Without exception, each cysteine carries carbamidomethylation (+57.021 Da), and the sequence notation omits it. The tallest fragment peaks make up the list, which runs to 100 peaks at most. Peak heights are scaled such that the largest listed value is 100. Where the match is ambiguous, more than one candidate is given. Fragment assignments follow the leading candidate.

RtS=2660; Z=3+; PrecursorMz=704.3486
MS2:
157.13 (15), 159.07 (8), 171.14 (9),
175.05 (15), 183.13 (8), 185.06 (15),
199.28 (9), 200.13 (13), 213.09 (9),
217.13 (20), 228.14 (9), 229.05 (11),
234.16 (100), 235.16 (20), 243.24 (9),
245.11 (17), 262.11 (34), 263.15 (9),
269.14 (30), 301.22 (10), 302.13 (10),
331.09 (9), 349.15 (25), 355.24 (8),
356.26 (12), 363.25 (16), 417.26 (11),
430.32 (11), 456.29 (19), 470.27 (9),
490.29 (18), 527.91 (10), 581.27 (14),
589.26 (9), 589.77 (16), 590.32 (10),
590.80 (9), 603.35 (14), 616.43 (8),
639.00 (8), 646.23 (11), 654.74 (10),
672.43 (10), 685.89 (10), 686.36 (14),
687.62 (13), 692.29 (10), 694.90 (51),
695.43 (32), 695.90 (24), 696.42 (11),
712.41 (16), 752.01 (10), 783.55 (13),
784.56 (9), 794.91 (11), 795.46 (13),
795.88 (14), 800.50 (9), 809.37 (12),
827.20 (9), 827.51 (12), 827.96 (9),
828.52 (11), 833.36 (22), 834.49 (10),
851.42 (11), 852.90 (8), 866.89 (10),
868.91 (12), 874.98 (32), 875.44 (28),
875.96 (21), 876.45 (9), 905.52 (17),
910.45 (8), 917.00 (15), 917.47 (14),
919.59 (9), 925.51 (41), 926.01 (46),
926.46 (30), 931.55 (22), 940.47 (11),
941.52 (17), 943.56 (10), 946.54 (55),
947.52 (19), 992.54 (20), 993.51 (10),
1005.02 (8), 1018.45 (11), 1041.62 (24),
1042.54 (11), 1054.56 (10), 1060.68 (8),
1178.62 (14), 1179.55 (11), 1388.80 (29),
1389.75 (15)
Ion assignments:
234.16 a2
245.11 b2-NH3
262.11 b2
269.14 y2
356.26 y3
363.25 b3
470.27 y4
589.77 y10^2
694.90 y12^2
712.41 y6
794.91 y14^2
809.37 y7-H2O
827.51 y7
874.98 y15^2
925.51 y16^2
940.47 y8
1041.62 y9
1042.54 y9 iso1
1178.62 y10
1179.55 y10 iso1
1388.80 y12
1389.75 y12 iso1
Match: NFTCSLPLHTIDEINSHL
Confidence in the match: 99%
Mods: only the fixed ones
Theoretical neutral mass: 2110.0153 Da
Precursor error: +4.1 ppm
Bond coverage: 12 of 17
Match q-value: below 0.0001
From protein: Spermatogenesis-associated protein 20-like TRX domain-containing protein (Nmar_1191, A9A5T2)
Organism: Nitrosopumilus maritimus
Precursor neutral mass: 2110.024 Da
Order not shown by the fragments: N1-F2, S5-L6, P7-L8, E13-I14, H17-L18

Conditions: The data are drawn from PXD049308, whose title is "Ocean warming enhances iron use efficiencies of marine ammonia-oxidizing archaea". Taxonomy: Nitrosopumilus maritimus SCM1. Enzyme: trypsin. Spectrometer: Orbitrap Fusion. Low-resolution MS/MS; allow 0.5 m/z on fragment masses.